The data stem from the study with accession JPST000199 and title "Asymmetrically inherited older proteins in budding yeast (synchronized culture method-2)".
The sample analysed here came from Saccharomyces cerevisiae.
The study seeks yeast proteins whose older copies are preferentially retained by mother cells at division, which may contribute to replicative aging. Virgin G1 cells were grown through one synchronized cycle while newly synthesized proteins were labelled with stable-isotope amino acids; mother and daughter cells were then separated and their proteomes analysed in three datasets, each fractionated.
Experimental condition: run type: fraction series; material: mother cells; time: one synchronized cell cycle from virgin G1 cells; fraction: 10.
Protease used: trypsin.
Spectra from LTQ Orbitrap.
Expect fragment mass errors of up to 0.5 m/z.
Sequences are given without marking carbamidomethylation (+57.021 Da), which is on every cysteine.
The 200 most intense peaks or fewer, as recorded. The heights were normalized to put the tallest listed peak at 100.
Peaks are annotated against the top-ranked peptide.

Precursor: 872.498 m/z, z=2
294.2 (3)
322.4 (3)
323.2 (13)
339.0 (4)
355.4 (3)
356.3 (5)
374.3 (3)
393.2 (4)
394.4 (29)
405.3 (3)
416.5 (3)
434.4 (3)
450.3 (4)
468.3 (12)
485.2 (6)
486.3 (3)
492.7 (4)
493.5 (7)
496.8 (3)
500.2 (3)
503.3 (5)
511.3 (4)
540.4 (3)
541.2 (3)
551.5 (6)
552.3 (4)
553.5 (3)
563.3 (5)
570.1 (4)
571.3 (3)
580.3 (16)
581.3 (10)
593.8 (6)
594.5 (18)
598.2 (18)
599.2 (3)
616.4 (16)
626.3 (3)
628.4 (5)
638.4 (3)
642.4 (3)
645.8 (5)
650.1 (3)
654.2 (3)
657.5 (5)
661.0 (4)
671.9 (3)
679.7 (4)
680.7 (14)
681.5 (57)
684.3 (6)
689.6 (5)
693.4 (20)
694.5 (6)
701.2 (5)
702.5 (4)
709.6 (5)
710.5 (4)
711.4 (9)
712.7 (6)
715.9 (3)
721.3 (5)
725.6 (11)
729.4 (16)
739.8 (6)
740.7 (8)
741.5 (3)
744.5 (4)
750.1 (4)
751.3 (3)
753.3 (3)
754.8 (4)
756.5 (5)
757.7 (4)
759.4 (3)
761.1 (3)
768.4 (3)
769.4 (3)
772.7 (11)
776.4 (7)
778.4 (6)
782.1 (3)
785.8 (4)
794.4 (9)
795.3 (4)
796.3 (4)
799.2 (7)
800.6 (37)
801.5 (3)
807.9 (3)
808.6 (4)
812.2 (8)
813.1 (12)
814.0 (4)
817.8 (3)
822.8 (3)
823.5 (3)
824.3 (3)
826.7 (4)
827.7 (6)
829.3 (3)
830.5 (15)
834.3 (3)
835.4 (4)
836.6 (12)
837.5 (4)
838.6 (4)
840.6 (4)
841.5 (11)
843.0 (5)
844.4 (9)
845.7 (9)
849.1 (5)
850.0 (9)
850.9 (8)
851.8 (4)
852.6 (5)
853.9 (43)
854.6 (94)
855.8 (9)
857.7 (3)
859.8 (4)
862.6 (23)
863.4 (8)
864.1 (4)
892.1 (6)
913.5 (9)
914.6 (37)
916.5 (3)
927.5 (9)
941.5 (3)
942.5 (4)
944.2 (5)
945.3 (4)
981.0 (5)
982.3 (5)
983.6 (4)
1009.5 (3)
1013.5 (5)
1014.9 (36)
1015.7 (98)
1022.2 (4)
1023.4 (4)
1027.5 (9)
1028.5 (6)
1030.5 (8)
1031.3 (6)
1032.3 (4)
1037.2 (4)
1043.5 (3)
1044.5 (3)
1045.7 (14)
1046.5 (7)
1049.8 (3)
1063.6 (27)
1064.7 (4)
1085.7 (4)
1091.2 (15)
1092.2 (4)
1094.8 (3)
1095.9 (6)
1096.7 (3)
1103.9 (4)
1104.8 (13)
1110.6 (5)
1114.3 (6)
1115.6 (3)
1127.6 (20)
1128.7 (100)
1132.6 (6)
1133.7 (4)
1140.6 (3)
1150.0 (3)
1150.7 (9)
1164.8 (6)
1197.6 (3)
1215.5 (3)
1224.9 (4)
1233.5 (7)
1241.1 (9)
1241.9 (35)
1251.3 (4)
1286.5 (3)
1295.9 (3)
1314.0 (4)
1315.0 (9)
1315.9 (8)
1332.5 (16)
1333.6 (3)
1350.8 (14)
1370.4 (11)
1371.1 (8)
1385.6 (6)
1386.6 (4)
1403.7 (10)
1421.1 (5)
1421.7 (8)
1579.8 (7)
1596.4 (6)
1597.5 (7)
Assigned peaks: y7 914.6; y11 1350.8; y12 1421.7; y12²⁺ 711.4; b3 323.2; b4 394.4; b5 493.5; b8 830.5; b7-H2O 725.6; b9-H2O 913.5
Putative peptide: KHGAVHLSTYLKVYK, 90%
Modifications: none | Intensity explained: 9% | Backbone bonds with an ion: 4 of 14 | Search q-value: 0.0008 | Protein: Large ribosomal subunit protein eL21A (RPL21A, Q02753) | Position in protein: 21-35 | Protein's organism: Saccharomyces cerevisiae | Order taken from the database: K1-G3, H6-S8, T9-K15